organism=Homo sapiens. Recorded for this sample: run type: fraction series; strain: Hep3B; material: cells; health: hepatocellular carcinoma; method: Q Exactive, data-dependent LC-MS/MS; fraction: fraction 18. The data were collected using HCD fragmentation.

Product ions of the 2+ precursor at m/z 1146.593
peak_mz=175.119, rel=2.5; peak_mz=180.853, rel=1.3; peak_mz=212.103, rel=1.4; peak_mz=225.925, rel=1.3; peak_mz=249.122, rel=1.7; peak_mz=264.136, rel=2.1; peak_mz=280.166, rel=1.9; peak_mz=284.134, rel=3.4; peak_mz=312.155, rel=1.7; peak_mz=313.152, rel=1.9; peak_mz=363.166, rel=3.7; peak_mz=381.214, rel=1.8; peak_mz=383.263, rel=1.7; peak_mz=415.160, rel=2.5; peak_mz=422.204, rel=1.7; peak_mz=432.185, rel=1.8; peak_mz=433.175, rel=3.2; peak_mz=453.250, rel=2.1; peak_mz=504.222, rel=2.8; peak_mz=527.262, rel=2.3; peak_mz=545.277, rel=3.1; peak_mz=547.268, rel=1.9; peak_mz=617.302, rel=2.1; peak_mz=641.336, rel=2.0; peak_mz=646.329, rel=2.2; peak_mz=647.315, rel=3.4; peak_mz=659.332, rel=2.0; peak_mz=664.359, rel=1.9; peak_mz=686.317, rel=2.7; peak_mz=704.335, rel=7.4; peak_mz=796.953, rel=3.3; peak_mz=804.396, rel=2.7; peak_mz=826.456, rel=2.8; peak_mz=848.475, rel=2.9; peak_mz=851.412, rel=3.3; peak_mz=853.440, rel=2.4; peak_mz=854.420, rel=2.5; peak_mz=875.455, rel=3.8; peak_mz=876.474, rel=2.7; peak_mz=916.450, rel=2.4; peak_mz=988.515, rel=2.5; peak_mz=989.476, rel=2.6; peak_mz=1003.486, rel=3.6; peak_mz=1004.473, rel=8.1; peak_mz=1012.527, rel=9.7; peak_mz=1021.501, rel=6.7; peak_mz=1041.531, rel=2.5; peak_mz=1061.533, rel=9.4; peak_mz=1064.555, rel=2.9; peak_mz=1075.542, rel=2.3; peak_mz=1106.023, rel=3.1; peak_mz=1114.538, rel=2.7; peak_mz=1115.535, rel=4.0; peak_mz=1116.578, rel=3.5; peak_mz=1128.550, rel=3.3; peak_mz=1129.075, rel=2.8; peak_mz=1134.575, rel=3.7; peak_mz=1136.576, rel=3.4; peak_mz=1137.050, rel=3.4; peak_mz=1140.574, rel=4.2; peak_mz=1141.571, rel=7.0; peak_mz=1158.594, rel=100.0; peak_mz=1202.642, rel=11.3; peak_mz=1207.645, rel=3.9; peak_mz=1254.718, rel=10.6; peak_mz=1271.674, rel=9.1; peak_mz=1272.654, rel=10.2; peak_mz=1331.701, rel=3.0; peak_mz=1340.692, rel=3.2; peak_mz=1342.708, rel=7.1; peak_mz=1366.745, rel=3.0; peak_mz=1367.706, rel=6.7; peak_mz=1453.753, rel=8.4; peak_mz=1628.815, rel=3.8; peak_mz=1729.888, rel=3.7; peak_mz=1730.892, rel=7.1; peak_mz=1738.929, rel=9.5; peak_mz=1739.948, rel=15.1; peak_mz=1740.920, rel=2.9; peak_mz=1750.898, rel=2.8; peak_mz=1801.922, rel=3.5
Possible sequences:
#1 QYASLTGTQALPPLFSLGYHQ, 0.90
Modifications: none
Formula: C106H158N26O31
Monoisotopic mass: 2291.1586 Da
Share of listed intensity explained: 55%
Bond coverage: 12 of 20
Ion assignments: y2 (284.134) | y4 (504.222) | y5 (617.302) | y6 (704.335) | y7 (851.412) | y9 (1061.533) | y10 (1158.594) | y11 (1271.674) | y12 (1342.708) | y15 (1628.815) | y16 (1729.888) | b3 (363.166) | b10 (1021.501) | b11 (1134.575) | y6-H2O (686.317) | y10-H2O (1140.574) | y10-NH3 (1141.571) | y13-NH3 (1453.753) | b4-H2O (432.185) | b4-NH3 (433.175) | b5-H2O (545.277) | b6-H2O (646.329) | b8-H2O (804.396) | b10-H2O (1003.486) | b10-NH3 (1004.473) | b11-H2O (1116.578) | b20-H2O++ (1064.555) | a2 (264.136) | y16 isotope (1730.892)